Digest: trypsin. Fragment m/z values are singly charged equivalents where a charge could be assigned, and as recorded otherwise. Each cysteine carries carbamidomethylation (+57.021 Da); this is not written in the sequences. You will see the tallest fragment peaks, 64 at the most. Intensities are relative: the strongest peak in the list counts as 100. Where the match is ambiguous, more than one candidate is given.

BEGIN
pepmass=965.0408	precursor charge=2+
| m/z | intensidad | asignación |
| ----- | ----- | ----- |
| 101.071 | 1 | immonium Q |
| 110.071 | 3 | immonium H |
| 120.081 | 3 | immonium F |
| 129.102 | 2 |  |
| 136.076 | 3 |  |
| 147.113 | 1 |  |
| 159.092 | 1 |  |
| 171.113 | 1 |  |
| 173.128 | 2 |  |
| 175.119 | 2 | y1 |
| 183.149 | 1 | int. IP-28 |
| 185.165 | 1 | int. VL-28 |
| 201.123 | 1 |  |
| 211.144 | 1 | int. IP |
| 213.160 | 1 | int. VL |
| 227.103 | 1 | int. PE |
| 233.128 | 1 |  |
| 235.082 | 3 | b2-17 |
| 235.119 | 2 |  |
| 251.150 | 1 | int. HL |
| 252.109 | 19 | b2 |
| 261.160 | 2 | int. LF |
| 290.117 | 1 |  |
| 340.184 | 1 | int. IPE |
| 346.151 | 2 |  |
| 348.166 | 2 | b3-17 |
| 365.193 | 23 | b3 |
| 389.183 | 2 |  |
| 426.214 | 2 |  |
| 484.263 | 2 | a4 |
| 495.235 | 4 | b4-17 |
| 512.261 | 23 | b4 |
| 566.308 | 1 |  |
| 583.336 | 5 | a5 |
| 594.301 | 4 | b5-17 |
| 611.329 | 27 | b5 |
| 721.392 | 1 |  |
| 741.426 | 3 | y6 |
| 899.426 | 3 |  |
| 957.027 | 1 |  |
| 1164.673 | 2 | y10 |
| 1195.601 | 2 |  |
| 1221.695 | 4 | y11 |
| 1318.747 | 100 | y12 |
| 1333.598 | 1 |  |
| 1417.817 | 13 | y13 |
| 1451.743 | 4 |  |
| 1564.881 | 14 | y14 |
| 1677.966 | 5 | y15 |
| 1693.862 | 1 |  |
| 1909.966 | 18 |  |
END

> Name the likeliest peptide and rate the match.
NHLFVPGPVNIPEQVLR
Probability correct: 0.99

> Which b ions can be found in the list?
b2, b3, b4 and b5.

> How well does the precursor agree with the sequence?
Expected m/z 965.0389; deviation +2.0 ppm.

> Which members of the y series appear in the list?
y1, y6, y10, y11, y12, y13, y14 and y15.